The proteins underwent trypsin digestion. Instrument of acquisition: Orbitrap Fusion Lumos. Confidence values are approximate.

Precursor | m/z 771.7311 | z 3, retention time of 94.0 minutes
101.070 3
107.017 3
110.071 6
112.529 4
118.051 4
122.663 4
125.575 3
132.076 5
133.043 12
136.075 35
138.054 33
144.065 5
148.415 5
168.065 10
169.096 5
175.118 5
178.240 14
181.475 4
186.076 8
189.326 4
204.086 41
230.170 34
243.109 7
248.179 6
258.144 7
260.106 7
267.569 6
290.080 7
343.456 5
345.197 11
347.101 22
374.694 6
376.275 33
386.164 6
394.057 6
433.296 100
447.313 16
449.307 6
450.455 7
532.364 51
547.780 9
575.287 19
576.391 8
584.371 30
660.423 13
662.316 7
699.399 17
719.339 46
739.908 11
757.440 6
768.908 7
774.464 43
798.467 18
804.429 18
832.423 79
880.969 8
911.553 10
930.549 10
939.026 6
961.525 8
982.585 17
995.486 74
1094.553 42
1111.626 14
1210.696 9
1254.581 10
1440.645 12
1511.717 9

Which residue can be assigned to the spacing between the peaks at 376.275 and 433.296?
The residue mass of glycine (G) is 57.021, which matches the gap of 57.021.

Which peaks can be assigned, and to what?
* 101.070 = immonium Q
* 133.043 = immonium C(cam)
* 136.075 = immonium Y
* 230.170 = tag ion
* 243.109 = internal NQ
* 258.144 = internal SGI
* 260.106 = internal VC(+57.02)
* 290.080 = internal C(+57.02)E
* 347.101 = internal C(+57.02)EG
* 376.275 = y1
* 433.296 = y2
* 532.364 = y3
* 575.287 = b3
* 660.423 = y4
* 662.316 = b4
* 719.339 = b5
* 757.440 = y5-NH3
* 774.464 = y5
* 804.429 = a6
* 832.423 = b6
* 930.549 = y7
* 995.486 = b7
* 1094.553 = b8
* 1254.581 = b9
* 1440.645 = b11

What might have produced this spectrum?
(+229.16)-TEDSGIYVC(+57.02)EGVNQVGK(+229.16)
How sure: 0.99
Alternative assignments: none close

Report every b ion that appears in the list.
b3, b4, b5, b6, b7, b8, b9 and b11.

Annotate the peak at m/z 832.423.
That peak, m/z 832.423, is b6: the first 6 residues (TEDSGI), charge 1+.

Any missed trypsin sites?
No missed cleavages.